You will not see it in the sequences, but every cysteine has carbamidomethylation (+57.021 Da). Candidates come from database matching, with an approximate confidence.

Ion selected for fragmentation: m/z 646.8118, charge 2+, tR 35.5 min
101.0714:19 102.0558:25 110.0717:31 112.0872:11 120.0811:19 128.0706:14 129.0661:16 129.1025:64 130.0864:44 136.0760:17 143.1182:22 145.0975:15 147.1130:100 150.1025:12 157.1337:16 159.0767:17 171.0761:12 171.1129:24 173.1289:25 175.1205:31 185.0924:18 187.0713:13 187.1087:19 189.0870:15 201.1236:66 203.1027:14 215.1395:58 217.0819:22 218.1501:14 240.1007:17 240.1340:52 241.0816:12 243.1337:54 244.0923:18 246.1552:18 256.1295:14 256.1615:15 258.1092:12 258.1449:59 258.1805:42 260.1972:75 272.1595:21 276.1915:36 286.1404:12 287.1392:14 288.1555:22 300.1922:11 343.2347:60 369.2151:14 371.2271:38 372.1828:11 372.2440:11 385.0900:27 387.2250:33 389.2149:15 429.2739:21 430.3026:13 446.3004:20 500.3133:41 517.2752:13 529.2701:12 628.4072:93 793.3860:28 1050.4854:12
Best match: IEEQFEQNQK, high
Modifications: none; Elemental formula: C55H85N15O21; Error: +3.6 ppm; Intensity explained: 29%; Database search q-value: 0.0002; Source protein: SUN domain-containing protein (suco-1, O61794); Location: 751-760; Taxon: Caenorhabditis elegans; Neutral mass: 1291.609 Da
Peak identities: 147.1130 = y1, 389.2149 = y3, 517.2752 = y4, 793.3860 = y6, 1050.4854 = y8, 243.1337 = b2, 129.1025 = y1-H2O, 130.0864 = y1-NH3, 258.1449 = y2-NH3, 215.1395 = a2, 101.0714 = imm Q, 102.0558 = imm E, 120.0811 = imm F

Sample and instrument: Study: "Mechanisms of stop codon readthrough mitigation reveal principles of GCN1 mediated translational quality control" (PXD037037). The study's record names Caenorhabditis elegans and Homo sapiens. Peptides were produced with trypsin as the protease. Measured on Q Exactive HF (HCD).